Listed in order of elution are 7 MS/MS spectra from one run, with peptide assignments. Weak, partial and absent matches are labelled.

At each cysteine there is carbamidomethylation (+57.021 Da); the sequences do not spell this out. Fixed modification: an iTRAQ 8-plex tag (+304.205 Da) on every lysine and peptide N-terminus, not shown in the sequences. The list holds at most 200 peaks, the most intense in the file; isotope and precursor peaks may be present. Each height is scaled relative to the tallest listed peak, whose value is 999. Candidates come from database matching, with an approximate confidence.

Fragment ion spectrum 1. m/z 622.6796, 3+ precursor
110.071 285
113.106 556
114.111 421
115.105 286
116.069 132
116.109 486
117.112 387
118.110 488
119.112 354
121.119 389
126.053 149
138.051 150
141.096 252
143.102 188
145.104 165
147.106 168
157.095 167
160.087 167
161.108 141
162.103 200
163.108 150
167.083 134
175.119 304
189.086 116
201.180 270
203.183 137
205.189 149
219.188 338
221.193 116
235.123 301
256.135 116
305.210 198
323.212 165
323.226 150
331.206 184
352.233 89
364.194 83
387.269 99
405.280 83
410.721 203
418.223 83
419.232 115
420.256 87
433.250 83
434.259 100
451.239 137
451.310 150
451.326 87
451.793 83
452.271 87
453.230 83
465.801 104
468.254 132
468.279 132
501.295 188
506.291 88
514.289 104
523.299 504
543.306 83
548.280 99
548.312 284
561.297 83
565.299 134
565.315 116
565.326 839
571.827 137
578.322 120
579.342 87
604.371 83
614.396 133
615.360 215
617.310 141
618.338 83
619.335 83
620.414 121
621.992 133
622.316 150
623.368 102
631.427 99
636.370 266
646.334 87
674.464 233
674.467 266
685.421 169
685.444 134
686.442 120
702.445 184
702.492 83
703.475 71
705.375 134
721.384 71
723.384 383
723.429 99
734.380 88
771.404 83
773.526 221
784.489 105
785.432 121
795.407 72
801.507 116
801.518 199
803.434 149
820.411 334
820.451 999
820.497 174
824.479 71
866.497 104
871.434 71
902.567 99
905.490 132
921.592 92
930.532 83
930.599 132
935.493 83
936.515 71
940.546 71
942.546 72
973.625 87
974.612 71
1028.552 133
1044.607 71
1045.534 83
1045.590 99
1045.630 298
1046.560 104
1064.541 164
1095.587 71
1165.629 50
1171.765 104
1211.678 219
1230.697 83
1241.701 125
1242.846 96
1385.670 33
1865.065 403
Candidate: RGLAVEDPSAPHGVR as its M+1 isotope, probability 0.99
Chemical formula: C73[13C]7H133N26[15N]O24; Calculated monoisotopic mass: 1864.0222 Da; Cleavages seen: 9 of 14; Measured neutral mass: 1865.017 Da (M+1 peak)
Fragment ions:
imm. H	110.071
reporter ion	113.106
reporter ion	114.111
reporter ion	115.105
reporter ion	116.109
reporter ion	117.112
reporter ion	118.110
reporter ion	119.112
reporter ion	121.119
y(1)	175.119
tag ion	305.210
y(3)	331.206
y(8)++	410.721
y(4)-NH3	451.239
b(7)-H2O++	514.289
b(7)++	523.299
y(5)	565.326
b(8)++	571.827
b(3)-NH3	614.396
y(6)-NH3	619.335
b(3)	631.427
y(6)	636.370
a(4)	674.464
b(4)-NH3	685.421
b(4)	702.445
y(7)-H2O	705.375
y(7)	723.384
a(5)	773.526
b(5)-NH3	784.489
b(5)	801.518
y(8)	820.451
b(7)-NH3	1028.552
b(7)	1045.590
b(9)-H2O	1211.678

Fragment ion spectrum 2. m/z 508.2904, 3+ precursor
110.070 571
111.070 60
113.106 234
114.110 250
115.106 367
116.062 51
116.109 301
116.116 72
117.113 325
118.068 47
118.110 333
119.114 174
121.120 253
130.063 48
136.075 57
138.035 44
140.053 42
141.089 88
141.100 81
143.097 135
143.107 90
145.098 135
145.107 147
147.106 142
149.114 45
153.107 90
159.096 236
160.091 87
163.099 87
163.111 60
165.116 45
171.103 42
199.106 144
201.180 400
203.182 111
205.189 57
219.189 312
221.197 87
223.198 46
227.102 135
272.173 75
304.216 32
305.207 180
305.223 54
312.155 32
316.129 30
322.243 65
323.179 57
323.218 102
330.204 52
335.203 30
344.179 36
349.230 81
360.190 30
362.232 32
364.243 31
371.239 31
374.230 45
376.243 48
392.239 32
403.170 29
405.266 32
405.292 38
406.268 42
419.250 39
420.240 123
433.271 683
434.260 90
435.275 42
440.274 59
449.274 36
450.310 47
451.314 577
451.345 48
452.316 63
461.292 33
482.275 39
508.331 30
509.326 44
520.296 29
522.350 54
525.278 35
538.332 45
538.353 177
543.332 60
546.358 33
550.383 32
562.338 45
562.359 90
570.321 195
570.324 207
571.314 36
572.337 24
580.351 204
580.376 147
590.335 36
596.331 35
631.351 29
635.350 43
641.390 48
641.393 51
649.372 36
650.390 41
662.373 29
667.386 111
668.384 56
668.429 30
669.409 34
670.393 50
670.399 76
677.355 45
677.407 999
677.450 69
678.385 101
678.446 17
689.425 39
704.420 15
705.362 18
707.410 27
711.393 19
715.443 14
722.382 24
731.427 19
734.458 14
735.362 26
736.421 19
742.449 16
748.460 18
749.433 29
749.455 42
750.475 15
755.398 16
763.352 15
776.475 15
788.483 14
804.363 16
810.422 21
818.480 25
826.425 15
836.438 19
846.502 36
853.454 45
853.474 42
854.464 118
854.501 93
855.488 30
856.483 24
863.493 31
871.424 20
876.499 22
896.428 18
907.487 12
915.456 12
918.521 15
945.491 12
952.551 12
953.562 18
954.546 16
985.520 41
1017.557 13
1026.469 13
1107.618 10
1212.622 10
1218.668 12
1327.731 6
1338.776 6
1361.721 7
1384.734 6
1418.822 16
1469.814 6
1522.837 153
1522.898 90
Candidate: QHVWESK as its M+1 isotope, probability 0.99
Chemical formula: C55[13C]14H108N18[15N]2O18; Calculated monoisotopic mass: 1520.8561 Da; Cleavages seen: 6 of 6; Measured neutral mass: 1521.849 Da (M+1 peak)
Fragment ions:
imm. H	110.070
reporter ion	113.106
reporter ion	114.110
reporter ion	115.106
reporter ion	116.109
reporter ion	116.116
reporter ion	117.113
reporter ion	118.110
reporter ion	119.114
reporter ion	121.120
b(3)++	335.203
b(1)	433.271
y(1)	451.314
y(1) M+1	452.316
y(2)	538.353
b(2)	570.324
a(3)	641.393
y(3)-H2O	649.372
y(3)	667.386
y(3) M+1	668.384
b(3)	669.409
y(4)-NH3	836.438
y(4)	853.474
b(4)	855.488
y(5)	952.551
y(5) M+1	953.562

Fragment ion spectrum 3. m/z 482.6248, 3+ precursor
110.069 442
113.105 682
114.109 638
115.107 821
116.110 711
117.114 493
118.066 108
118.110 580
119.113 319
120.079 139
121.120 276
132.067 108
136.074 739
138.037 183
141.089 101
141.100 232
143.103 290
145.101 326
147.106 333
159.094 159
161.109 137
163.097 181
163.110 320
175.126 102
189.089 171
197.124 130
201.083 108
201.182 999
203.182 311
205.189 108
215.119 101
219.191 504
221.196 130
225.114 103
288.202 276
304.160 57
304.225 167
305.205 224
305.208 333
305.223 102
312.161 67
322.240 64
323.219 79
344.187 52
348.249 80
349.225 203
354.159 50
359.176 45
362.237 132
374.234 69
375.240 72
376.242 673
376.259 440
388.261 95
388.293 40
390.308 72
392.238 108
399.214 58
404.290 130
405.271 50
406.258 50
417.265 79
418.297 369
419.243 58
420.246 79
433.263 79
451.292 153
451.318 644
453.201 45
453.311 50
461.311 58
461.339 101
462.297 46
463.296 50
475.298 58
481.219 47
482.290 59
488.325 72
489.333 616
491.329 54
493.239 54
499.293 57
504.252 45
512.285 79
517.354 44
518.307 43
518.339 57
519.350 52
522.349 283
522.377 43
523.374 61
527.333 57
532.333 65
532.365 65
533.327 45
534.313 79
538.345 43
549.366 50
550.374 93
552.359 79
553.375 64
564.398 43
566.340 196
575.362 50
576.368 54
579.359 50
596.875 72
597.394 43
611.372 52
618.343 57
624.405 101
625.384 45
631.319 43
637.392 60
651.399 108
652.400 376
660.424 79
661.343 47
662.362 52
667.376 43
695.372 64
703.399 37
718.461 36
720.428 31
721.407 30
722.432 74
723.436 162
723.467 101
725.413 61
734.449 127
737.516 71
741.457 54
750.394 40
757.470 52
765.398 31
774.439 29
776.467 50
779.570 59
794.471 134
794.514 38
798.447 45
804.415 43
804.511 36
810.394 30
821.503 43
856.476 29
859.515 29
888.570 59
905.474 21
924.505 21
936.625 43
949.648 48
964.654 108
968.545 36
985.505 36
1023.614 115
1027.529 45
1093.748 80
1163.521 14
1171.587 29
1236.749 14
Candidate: ALYAAEAK as its M+1 isotope, probability 0.99
Chemical formula: C52[13C]14H109N15[15N]2O18; Calculated monoisotopic mass: 1443.8547 Da; Cleavages seen: 6 of 7; Measured neutral mass: 1444.853 Da (M+1 peak)
Fragment ions:
reporter ion	113.105
reporter ion	114.109
reporter ion	115.107
reporter ion	116.110
reporter ion	117.114
reporter ion	118.110
reporter ion	119.113
reporter ion	121.120
imm. Y	136.074
a(1)	348.249
y(1)	451.318
a(2)	461.339
prec+++	482.290
b(2)	489.333
y(2)	522.349
a(3)	624.405
y(3)	651.399
b(3)	652.400
y(4)	722.432
b(4)	723.436
b(5)-H2O	776.467
b(5)	794.471

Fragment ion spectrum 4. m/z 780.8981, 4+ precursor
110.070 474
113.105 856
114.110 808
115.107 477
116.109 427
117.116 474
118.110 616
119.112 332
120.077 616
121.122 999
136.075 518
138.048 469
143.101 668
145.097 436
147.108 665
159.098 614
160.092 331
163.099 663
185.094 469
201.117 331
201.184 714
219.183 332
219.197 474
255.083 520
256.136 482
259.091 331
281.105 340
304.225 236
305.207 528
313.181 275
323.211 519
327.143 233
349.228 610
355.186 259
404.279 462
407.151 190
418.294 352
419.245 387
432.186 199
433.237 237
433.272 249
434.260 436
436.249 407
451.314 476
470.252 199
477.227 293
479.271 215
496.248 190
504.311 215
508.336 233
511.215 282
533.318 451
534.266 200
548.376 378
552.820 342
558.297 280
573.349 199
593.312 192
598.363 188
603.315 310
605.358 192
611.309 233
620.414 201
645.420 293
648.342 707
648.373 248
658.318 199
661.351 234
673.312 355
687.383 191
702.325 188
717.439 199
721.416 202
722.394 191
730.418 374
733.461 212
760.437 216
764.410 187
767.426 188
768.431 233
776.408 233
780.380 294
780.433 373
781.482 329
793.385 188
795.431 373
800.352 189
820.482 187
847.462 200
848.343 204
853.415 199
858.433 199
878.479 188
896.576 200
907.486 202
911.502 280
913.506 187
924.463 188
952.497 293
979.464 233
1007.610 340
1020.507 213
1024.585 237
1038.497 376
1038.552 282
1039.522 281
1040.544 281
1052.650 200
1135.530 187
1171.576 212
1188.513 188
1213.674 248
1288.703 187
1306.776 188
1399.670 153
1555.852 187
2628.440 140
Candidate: EVDFENPPPWDEQQPPPTNFK as its M+1 isotope, probability 0.55; EVDFENPPPWDEQQPPPTN[Deamidated]FK, probability 0.05
The 1 Da shift has two readings: isotope or deamidation.
Measured neutral mass: 3119.563 Da (M+1 peak)
Fragment ions (first sequence):
reporter ion	113.105
reporter ion	114.110
reporter ion	115.107
reporter ion	116.109
reporter ion	117.116
reporter ion	118.110
reporter ion	119.112
reporter ion	121.122
b(1)	434.260
y(1)	451.314
b(2)	533.318
y(7)++	552.820
b(3)	648.342
b(4)	795.431
b(5)	924.463
b(6)-H2O	1020.507
b(6)	1038.497
b(7)	1135.530

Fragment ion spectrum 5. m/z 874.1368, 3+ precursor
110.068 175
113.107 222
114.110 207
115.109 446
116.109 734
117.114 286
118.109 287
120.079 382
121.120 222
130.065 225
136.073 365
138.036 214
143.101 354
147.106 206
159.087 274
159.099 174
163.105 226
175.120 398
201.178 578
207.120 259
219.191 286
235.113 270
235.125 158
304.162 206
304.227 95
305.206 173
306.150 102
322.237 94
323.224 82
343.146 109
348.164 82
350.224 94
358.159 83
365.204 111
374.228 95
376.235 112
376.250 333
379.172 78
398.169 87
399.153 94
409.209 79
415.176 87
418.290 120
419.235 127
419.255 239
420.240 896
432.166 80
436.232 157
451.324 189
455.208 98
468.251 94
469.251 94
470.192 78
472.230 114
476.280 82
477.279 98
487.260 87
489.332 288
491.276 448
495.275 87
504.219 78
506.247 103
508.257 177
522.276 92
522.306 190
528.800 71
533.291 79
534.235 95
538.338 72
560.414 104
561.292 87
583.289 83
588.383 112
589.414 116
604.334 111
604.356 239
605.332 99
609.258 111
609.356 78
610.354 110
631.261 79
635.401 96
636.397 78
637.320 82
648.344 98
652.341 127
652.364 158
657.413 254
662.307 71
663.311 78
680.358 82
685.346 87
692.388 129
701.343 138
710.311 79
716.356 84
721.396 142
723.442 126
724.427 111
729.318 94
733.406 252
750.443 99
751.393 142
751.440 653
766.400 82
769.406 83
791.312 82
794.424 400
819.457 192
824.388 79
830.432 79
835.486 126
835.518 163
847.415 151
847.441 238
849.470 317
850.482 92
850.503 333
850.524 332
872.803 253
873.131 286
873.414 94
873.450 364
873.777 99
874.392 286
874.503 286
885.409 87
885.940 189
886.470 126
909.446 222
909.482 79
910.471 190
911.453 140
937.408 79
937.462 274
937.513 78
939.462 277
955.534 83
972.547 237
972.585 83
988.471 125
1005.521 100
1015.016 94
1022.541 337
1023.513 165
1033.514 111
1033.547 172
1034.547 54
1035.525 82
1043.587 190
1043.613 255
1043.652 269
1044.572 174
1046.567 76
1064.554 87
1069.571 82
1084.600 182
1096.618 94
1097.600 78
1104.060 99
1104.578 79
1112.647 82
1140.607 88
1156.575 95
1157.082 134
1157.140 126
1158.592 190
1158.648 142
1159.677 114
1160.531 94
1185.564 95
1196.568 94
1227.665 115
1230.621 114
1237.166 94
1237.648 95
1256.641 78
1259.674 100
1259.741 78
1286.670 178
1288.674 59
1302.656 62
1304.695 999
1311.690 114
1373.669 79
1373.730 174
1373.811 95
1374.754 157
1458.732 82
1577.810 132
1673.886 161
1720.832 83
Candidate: N[Deamidated]ALFVPHYNTN[Deamidated]AHSIIYALR, probability 0.98
Chemical formula: C114[13C]7H182N31[15N]O33; Calculated monoisotopic mass: 2619.3752 Da; Precursor mass error: +5.1 ppm; Cleavages seen: 15 of 19; Measured neutral mass: 2619.389 Da
Fragment ions:
reporter ion	113.107
reporter ion	114.110
reporter ion	115.109
reporter ion	116.109
reporter ion	117.114
reporter ion	118.109
reporter ion	121.120
imm. Y	136.073
y(1)	175.120
HYN internal	415.176
b(1)	420.240
b(2)	491.276
y(4)	522.306
b(3)	604.356
y(5)	635.401
b(4)-H2O	733.406
b(4)	751.440
y(7)	835.518
b(5)	850.503
y(15)++	885.940
y(8)-NH3	955.534
y(8)	972.547
y(9)	1043.587
b(7)	1084.600
y(10)-H2O	1140.607
b(18)-NH3++	1158.592
y(10)	1158.648
y(11)	1259.674
y(12)	1373.730
b(11)	1577.810

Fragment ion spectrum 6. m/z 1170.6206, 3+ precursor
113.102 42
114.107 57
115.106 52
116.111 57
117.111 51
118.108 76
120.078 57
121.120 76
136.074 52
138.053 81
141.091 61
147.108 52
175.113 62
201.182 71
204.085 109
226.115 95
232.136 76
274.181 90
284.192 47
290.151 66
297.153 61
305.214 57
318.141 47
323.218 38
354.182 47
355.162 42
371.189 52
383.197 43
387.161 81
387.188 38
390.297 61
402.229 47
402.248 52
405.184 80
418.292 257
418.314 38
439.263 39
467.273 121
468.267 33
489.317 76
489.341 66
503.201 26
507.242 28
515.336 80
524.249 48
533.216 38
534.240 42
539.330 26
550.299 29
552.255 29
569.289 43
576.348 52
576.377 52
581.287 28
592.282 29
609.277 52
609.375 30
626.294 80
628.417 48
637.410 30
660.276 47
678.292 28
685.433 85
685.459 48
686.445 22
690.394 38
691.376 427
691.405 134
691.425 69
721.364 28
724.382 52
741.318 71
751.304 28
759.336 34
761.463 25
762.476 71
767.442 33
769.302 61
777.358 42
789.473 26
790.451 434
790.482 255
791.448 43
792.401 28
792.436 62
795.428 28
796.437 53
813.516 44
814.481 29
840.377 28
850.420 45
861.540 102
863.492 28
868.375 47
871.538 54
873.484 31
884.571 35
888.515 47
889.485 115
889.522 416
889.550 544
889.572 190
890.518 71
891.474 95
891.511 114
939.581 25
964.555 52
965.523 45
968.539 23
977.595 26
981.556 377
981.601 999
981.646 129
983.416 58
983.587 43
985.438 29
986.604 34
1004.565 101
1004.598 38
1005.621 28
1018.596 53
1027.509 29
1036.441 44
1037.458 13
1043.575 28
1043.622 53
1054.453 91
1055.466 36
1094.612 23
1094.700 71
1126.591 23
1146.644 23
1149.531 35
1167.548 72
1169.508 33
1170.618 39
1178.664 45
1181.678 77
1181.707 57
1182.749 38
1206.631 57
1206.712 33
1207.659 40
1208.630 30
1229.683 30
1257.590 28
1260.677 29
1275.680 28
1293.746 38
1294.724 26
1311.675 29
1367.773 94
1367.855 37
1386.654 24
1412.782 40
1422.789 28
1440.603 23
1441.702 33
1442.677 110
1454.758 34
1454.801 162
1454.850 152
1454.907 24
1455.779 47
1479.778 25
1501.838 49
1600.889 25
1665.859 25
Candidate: LASDVVPGYSFGCVNAISGESIPAQGLLGLGR as its M+1 isotope, probability 0.75; LASDVVPGYSFGCVN[Deamidated]AISGESIPAQGLLGLGR, probability 0.15
The 1 Da shift has two readings: isotope or deamidation.
Measured neutral mass: 3508.840 Da (M+1 peak)
Fragment ions (first sequence):
reporter ion	113.102
reporter ion	114.107
reporter ion	115.106
reporter ion	116.111
reporter ion	117.111
reporter ion	118.108
reporter ion	121.120
imm. Y	136.074
tag ion	305.214
PAQG internal	354.182
ISGE internal	387.188
a(1)	390.297
y(4)	402.248
b(1)	418.292
b(2)	489.341
y(5)	515.336
y(11)-NH3++	539.330
b(3)	576.377
y(6)	628.417
y(7)	685.433
b(4)	691.405
a(5)	762.476
b(5)	790.451
b(5) M+1	791.448
a(6)	861.540
b(6)-H2O	871.538
b(6)	889.522
b(6) M+1	890.518
y(10)-NH3	964.555
y(10)	981.601
b(7)	986.604
b(8)	1043.622
y(12)	1181.707
b(10)-H2O	1275.680
y(13)-NH3	1293.746
y(14)	1367.773
b(11)-H2O	1422.789
y(15)	1454.801
b(12)-H2O	1479.778

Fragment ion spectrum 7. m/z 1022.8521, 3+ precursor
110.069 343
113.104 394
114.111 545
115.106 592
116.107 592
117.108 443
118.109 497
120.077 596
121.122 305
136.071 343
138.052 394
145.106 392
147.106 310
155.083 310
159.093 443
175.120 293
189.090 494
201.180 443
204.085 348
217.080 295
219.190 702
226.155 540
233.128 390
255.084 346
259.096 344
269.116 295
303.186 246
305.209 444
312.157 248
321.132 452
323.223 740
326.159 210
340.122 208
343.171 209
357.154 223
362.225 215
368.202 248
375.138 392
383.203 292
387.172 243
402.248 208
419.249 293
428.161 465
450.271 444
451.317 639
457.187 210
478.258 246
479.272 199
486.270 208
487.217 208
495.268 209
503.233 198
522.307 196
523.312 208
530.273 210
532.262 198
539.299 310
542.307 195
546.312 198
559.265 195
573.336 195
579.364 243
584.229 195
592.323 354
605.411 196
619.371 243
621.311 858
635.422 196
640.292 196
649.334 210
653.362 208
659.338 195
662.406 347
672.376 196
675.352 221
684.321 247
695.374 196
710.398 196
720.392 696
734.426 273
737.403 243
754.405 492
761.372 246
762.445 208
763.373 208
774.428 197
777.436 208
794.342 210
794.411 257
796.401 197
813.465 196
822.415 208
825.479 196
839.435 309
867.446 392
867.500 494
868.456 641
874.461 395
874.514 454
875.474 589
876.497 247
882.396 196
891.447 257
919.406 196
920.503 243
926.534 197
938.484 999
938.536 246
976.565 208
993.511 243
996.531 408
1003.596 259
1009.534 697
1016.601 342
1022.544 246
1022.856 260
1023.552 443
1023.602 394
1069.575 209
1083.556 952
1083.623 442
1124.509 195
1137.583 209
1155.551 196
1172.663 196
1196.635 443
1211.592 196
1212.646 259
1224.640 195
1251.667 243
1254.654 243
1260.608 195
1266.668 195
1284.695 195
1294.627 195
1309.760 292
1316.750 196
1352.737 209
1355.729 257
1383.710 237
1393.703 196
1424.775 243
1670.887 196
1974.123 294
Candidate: NSDVFAANSTAMQDLISELQSHVQR as its M+1 isotope, probability 0.95
Chemical formula: C122[13C]7H209N38[15N]O45S; Calculated monoisotopic mass: 3064.5191 Da; Cleavages seen: 15 of 24; Measured neutral mass: 3065.534 Da (M+1 peak)
Fragment ions:
imm. H	110.069
reporter ion	113.104
reporter ion	114.111
reporter ion	115.106
reporter ion	116.107
reporter ion	117.108
reporter ion	118.109
reporter ion	121.122
y(1)	175.120
MQD internal	375.138
y(3)	402.248
b(1)	419.249
y(4)	539.299
b(3)	621.311
b(4)	720.392
y(6)	754.405
b(5)	867.446
y(7)	867.500
b(5) M+1	868.456
b(6)	938.484
y(8)	996.531
b(7)	1009.534
y(9)	1083.556
y(10)	1196.635
b(10)-NH3	1294.627
y(12)	1424.775

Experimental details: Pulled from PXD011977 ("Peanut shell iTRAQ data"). This sample is of Arachis hypogaea origin. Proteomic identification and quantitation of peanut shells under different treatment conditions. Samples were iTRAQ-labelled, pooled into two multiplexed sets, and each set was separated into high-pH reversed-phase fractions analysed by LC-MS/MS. Sample conditions: run type: fraction series; material: shell; extract: high-pH reversed-phase peptide fraction; itraq channels: mixed treatment conditions. Proteolytic enzyme: trypsin. Measured on TripleTOF 5600.